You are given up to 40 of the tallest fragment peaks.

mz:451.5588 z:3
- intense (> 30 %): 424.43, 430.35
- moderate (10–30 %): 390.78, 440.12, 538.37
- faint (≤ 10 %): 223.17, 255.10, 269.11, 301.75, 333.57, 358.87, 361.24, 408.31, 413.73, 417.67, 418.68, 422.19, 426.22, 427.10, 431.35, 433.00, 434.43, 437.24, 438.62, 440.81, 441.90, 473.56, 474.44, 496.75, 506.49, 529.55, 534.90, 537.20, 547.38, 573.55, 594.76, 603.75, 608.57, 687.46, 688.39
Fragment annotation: 538.37 (b9-H2O 2+); 440.12 (b7 2+); 390.78 (b6 2+); 547.38 (b9 2+); 474.44 (y4); 537.20 (b4); 608.57 (y10 2+); 687.46 (y6); 361.24 (y3); 496.75 (b8 2+); 573.55 (y5); 534.90 (y9 2+); 688.39 (y6 isotope)
Candidate sequences:
* HM(+15.99)DHENVITIK - near certain, 99%
Calculated mass: 1351.6554 Da | Mass error: -0.6 ppm | Explained intensity: 30% | Bond coverage: 8 of 10

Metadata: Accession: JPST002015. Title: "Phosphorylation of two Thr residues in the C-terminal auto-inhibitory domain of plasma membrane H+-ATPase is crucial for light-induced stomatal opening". Material from Arabidopsis thaliana was analysed. The study asks how blue light activates the plasma membrane H+-ATPase in Arabidopsis guard cells. Guard cell protoplasts pre-illuminated with red light were given a blue light pulse and sampled before and at timepoints after the pulse for phosphoproteome analysis. Site-directed mutants of AHA1 phosphosites were used to test function. The digesting enzyme was trypsin. The data come from LTQ Orbitrap. Fragments were measured at unit resolution, so match them within 0.5 m/z.